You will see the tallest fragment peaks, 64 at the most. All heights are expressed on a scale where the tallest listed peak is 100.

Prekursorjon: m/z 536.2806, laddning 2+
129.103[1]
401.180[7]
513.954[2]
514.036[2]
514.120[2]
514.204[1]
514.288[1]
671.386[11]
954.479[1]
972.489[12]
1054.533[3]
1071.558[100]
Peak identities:
y7: 671.386
b3 +RED: 401.180
b9: 954.479
p: 1071.558
Shortlist: {"REDPGSGVRV": "60%"}

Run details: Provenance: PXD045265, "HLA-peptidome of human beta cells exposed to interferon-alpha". Sample species: Homo sapiens. Sample conditions: strain: ECN90 beta-cell line; material: pancreatic beta cells; treatment: interferon-alpha; fraction: even HPLC fractions pool. No protease was used to prepare these peptides. The mass spectrometer used for acquisition was Q Exactive HF.